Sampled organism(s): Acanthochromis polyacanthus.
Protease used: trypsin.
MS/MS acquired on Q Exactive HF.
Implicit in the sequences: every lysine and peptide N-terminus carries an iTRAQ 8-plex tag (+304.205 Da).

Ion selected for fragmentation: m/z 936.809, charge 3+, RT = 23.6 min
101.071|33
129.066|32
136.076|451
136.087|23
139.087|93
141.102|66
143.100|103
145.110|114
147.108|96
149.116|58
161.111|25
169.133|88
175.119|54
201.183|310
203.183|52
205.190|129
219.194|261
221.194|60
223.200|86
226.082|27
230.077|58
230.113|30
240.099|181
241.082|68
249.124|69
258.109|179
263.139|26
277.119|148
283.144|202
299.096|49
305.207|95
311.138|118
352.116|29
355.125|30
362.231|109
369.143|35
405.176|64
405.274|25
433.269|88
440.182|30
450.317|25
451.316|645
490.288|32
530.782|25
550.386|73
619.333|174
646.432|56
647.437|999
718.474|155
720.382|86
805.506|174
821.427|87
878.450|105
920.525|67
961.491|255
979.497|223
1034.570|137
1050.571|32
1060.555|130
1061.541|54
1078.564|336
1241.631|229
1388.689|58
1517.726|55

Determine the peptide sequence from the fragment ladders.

Neutral precursor mass: 2807.405 Da, from m/z 936.809 at charge 3+.

From a start of water plus a proton (19.018), the y ions read from the C-terminal end:
y1 451.316: +432.298 = K(+304.21)
y2 550.386: +99.070 = V
y3 647.437: +97.051 = P
y4 718.474: +71.037 = A
y5 805.506: +87.032 = S
y6 920.525: +115.019 = D
y7 1034.570: +114.045 = N
From the last y ion to the intact peptide (MH+): 1773.84 = a gap that this step does not resolve

b series from the N-terminal end, starting value H+ (1.007):
b1 362.231: +361.224 = G with the terminal +304.21
b2 433.269: +71.038 = A
b3 490.288: +57.019 = G
b4 619.333: +129.045 = E
b5 720.382: +101.049 = T
b6 821.427: +101.045 = T
b7 878.450: +57.023 = G
b8 979.497: +101.047 = T
b9 1078.564: +99.067 = V
b10 1241.631: +163.067 = Y
b11 1388.689: +147.058 = F
b12 1517.726: +129.037 = E

Joining the ladders at b 1517.726 and y 1034.570: 257.12 = maybe A + W; order not shown

Sequence with mass gaps: GAGETTGTVYFE(257.12 Da)NDSAPVK.

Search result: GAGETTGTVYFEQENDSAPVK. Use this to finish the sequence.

QE weighs 257.101, for the gap of 257.12.
Calculated mass 2807.407 Da; observed 2807.405 Da.

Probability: 99%
Ion assignments: 451.32 = y(1), 550.39 = y(2), 647.44 = y(3), 718.47 = y(4), 805.51 = y(5), 920.53 = y(6), 1034.57 = y(7), 362.23 = b(1), 433.27 = b(2), 490.29 = b(3), 619.33 = b(4), 720.38 = b(5), 821.43 = b(6), 878.45 = b(7), 979.50 = b(8), 1078.56 = b(9), 1241.63 = b(10), 1388.69 = b(11), 1517.73 = b(12), 961.49 = b(8)-H2O, 1060.56 = b(9)-H2O, 405.27 = a(2), 1050.57 = a(9), 129.07 = internal-AG, 230.08 = internal-ND, 230.11 = internal-EQ-CO, 240.10 = internal-EQ-H2O, 249.12 = internal-FE-CO, 258.11 = internal-EQ, 263.14 = internal-VY, 277.12 = internal-FE, 283.14 = internal-YF-CO, 311.14 = internal-YF, 405.18 = internal-FEQ, 440.18 = internal-YFE, 101.07 = Imm-Q, 136.08 = Imm-Y